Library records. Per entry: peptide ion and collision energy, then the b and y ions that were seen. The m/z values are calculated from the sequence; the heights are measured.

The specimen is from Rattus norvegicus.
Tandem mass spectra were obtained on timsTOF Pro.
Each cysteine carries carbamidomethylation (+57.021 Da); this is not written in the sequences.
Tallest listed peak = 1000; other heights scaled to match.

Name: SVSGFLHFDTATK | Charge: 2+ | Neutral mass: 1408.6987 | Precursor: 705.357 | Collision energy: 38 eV
peak;mass/charge;int;Ion
1;274.14;900;b3
2;319.20;308;y3
3;420.25;362;y4
4;478.23;562;b5
5;535.27;292;y5
6;682.34;1000;y6
7;728.37;485;b7
8;819.40;746;y7
9;932.48;400;y8
10;990.47;461;b9
11;1079.55;69;y9
12;1136.57;408;y10
13;1162.55;438;b11
14;1223.61;584;y11
15;1263.60;385;b12

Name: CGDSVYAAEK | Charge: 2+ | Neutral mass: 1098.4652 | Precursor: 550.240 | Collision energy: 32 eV
peak;mass/charge;int;Ion
1;276.16;566;y2
2;333.09;506;b3
3;347.19;849;y3
4;418.23;744;y4
5;420.12;460;b4
6;519.19;447;b5
7;581.29;1000;y5
8;680.36;710;y6
9;682.25;546;b6
10;767.39;638;y7
11;824.32;158;b8
12;882.42;737;y8
13;939.44;408;y9

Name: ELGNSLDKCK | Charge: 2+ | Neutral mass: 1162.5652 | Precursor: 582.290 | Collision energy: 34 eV
peak;mass/charge;int;Ion
1;300.16;1000;b3
2;435.24;732;y3
3;550.27;709;y4
4;663.35;709;y5
5;729.34;233;b7
6;750.38;477;y6
7;864.42;814;y7
8;921.45;477;y8

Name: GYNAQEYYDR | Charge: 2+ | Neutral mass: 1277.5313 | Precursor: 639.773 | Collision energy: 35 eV
peak;mass/charge;int;Ion
1;406.17;841;b4
2;453.21;984;y3
3;616.27;1000;y4
4;745.32;707;y5
5;873.37;643;y6
6;944.41;920;y7
7;1058.45;556;y8

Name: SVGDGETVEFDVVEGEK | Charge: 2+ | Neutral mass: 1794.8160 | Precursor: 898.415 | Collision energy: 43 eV
peak;mass/charge;int;Ion
1;333.18;1000;y3
2;359.16;169;b4
3;416.18;188;b5
4;462.22;571;y4
5;545.22;240;b6
6;561.29;390;y5
7;646.27;584;b7
8;660.36;461;y6
9;745.34;688;b8
10;775.38;786;y7
11;874.38;312;b9
12;922.45;448;y8
13;1051.49;480;y9
14;1136.47;331;b11
15;1150.56;480;y10
16;1235.54;474;b12
17;1251.61;474;y11
18;1380.65;338;y12
19;1437.67;227;y13
20;1609.72;364;y15

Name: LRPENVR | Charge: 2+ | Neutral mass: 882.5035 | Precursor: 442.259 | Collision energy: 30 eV
peak;mass/charge;int;Ion
1;270.19;112;b2
2;274.19;135;y2
3;367.25;73;b3
4;388.23;82;y3
5;496.29;57;b4
6;517.27;121;y4
7;610.33;235;b5
8;614.33;1000;y5
9;709.40;89;b6
10;770.43;48;y6

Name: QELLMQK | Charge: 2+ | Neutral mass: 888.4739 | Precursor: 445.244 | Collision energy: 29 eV
peak;mass/charge;int;Ion
1;275.17;590;y2
2;371.19;340;b3
3;406.21;431;y3
4;484.28;438;b4
5;519.30;500;y4
6;615.32;715;b5
7;632.38;1000;y5
8;761.42;208;y6

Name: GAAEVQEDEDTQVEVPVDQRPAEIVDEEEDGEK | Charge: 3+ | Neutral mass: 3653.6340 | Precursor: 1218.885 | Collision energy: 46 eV
peak;mass/charge;int;Ion
1;556.27;646;b6
2;685.32;695;b7
3;706.29;671;y6
4;835.33;390;y7
5;1027.98;1000;y18++
6;1077.51;963;y19++
7;1145.46;488;b11
8;1372.59;110;b13
9;1459.64;390;y13
10;1614.22;915;y28++

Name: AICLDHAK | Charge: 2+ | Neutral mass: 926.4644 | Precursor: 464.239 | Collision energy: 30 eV
peak;mass/charge;int;Ion
1;218.15;928;y2
2;355.21;663;y3
3;458.24;458;b4
4;470.24;440;y4
5;583.32;229;y5
6;743.35;1000;y6
7;781.37;54;b7
8;856.43;506;y7

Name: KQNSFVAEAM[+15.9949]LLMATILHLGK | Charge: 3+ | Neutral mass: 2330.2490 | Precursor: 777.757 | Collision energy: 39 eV
peak;mass/charge;int;Ion
1;454.28;511;y4
2;458.24;384;b4
3;488.25;767;b9++
4;492.29;594;y9++
5;561.77;444;b10++
6;567.36;368;y5
7;618.31;556;b11++
8;674.85;331;b12++
9;680.45;594;y6
10;704.37;376;b6
11;714.41;594;y13++
12;740.37;586;b13++
13;775.41;353;b7
14;778.93;534;y14++
15;781.49;263;y7
16;826.41;631;b15++
17;852.53;496;y8
18;904.45;1000;b8
19;975.49;406;b9
20;983.57;444;y9
21;1096.65;173;y10
22;1122.52;83;b10
23;1235.61;346;b11

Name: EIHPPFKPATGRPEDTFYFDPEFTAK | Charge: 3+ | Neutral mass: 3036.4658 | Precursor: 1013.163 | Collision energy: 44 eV
peak;mass/charge;int;Ion
1;319.20;1000;y3
2;380.19;409;b3
3;466.27;691;y4
4;692.36;364;y6
5;779.41;591;b14++
6;836.93;582;b15++
7;1159.06;664;y20++
8;1281.12;354;y22++
9;1286.61;382;b22++
10;1329.65;627;y23++

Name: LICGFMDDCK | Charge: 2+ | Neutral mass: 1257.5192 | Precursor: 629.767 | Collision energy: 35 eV
peak;mass/charge;int;Ion
1;307.14;1000;y2
2;422.17;986;y3
3;444.23;671;b4
4;537.20;712;y4
5;668.24;260;y5
6;815.31;548;y6
7;872.33;699;y7
8;1032.36;986;y8
9;1145.44;274;y9

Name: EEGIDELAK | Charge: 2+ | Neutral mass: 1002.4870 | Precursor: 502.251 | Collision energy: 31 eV
peak;mass/charge;int;Ion
1;218.15;804;y2
2;316.11;726;b3
3;331.23;608;y3
4;460.28;480;y4
5;575.30;784;y5
6;688.39;804;y6
7;745.41;1000;y7
8;874.45;422;y8